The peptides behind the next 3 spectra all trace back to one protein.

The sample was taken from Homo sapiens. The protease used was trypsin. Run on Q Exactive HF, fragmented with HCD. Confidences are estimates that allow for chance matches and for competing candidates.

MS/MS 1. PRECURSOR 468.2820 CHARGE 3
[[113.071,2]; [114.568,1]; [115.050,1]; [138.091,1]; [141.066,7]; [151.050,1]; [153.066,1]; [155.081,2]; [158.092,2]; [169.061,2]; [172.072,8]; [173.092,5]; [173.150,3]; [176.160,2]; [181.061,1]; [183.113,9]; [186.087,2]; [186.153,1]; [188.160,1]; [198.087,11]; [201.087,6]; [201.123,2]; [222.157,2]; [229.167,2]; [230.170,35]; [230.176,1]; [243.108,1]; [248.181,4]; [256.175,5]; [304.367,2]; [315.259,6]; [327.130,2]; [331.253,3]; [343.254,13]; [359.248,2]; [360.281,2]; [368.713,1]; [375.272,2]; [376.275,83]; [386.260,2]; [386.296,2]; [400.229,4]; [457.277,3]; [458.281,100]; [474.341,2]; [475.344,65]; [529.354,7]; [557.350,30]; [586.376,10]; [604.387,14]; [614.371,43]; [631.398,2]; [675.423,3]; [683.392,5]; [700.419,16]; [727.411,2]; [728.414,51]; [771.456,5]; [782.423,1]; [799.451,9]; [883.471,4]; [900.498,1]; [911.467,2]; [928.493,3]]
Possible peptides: {"(tmt)-LDVGNAEVK(tmt)": "99%"}
Matched peaks: y1 = 376.275; y2 = 475.344; y3 = 604.387; y4 = 675.423; b1 = 343.254; b2 = 458.281; b3 = 557.350; b4 = 614.371; b5 = 728.414; b6 = 799.451; b7 = 928.493; y1-NH3 = 359.248; y3-H2O = 586.376; y5-H2O = 771.456; b6-NH3 = 782.423; b7-NH3 = 911.467; a1 = 315.259; a3 = 529.354; a5 = 700.419; a7 = 900.498; int(NA-CO) = 158.092; int(GN) = 172.072; int(AE-CO) = 173.092; int(NA) = 186.087; int(AE) = 201.087; int(GNA) = 243.108; whole tag = 230.170

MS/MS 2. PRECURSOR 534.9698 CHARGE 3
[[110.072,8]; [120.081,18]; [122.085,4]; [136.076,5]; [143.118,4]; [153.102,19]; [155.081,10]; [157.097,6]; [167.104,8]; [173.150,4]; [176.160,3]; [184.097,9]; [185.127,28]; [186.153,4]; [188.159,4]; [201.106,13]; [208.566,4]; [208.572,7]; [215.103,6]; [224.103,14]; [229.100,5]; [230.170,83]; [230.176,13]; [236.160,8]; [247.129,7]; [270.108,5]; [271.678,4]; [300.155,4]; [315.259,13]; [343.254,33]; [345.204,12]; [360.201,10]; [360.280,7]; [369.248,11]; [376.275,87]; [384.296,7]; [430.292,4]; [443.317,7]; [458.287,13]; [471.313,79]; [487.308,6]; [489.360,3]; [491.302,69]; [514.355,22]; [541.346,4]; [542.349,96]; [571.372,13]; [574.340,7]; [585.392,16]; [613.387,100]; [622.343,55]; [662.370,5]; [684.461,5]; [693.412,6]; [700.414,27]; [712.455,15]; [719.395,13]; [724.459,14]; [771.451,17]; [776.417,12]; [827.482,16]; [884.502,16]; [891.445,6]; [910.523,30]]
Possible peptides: {"(tmt)-LQAAVDGPMDK(tmt)": "99%"}
Matched peaks: y1 = 376.275; y2 = 491.302; y3 = 622.343; y4 = 719.395; y4++ = 360.201; y5 = 776.417; y6 = 891.445; b1 = 343.254; b2 = 471.313; b3 = 542.349; b4 = 613.387; b5 = 712.455; b6 = 827.482; b7 = 884.502; a1 = 315.259; a2 = 443.317; a3 = 514.355; a4 = 585.392; a5 = 684.461; int(GP) = 155.081; int(PM-CO) = 201.106; int(VD) = 215.103; int(PM) = 229.100; int(DGP) = 270.108; whole tag = 230.170

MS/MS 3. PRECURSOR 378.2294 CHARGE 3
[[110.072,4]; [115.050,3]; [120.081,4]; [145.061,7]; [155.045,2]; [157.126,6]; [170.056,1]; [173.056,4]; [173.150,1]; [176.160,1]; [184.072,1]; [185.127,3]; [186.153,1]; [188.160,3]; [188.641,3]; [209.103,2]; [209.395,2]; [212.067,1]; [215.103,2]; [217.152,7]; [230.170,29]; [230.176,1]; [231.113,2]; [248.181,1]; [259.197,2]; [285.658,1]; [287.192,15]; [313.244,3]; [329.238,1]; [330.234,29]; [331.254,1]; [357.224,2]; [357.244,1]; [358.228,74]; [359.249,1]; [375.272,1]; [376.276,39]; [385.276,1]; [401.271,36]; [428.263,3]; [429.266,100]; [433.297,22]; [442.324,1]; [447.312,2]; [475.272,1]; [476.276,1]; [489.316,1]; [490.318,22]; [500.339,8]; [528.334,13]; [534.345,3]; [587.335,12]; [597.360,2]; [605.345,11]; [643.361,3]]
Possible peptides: {"(tmt)-GAAVDGGK(tmt)": "99%"}
Matched peaks: y1 = 376.276; y1++ = 188.641; y2 = 433.297; y2++ = 217.152; y3 = 490.318; y4 = 605.345; b1 = 287.192; b2 = 358.228; b3 = 429.266; b4 = 528.334; b5 = 643.361; y1-NH3 = 359.249; y4-H2O = 587.335; a1 = 259.197; a2 = 330.234; a3 = 401.271; a4 = 500.339; int(GG) = 115.050; int(DG-CO) = 145.061; int(DG) = 173.056; int(VD) = 215.103; whole tag = 230.170

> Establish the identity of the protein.
B-cell receptor-associated protein 31 (BCAP31, P51572).

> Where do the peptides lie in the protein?
GAAVDGGK (160-167), LDVGNAEVK (168-176), LQAAVDGPMDK (233-243).

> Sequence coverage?
covered=28; length=246 residues; coverage=11%